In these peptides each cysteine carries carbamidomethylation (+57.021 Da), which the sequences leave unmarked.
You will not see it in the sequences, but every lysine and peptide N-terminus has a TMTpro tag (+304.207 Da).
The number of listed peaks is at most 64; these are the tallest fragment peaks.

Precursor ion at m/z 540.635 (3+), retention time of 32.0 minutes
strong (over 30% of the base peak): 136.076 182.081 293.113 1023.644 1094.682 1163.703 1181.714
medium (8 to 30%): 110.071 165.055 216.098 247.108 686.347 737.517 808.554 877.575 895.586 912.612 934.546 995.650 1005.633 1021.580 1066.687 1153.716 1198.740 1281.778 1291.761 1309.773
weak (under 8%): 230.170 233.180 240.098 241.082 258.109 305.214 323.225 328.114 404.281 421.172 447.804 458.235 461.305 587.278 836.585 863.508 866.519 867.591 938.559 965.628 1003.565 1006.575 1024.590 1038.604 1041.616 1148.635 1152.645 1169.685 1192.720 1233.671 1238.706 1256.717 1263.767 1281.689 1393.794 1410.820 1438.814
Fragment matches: {"y1+ +Y": 182.081, "b1+ +K": 737.517, "b2+ +A": 808.554, "b3+ +S": 895.586, "b4+ +Q": 1023.644, "b5+ +A": 1094.682, "b6+ +S": 1181.714, "b7+ +Q": 1309.773, "b8+ +E": 1438.814, "y2-H2O+": 293.113, "y3-H2O+": 421.172, "b3-H2O+": 877.575, "b4-H2O+": 1005.633, "b6-H2O+": 1163.703, "b7-H2O+": 1291.761, "a3+": 867.591, "a4+": 995.650, "a5+": 1066.687, "a6+": 1153.716, "a7+": 1281.778, "a8+": 1410.820, "internal SQ": 216.098, "internal QE-H2O": 240.098, "internal QE": 258.109, "immonium Y": 136.076, "tag ion": 305.214}
Proposed peptide: KASQASQEY
Match confidence: very strong, 99%
Molecular formula: C58[13C]14H116N14[15N]4O23 | Intensity explained: 70% | Bond coverage: 8 of 8

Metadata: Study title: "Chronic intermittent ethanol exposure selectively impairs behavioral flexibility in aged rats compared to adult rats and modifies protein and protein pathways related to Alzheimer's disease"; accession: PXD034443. The sample under study is from Rattus norvegicus. The sample: material: hippocampus; time: aged (70 weeks old at start); tmt mix: ethanol gavage and water gavage rats; fraction: 4. Protein cleavage by trypsin. Acquired on Q Exactive HF.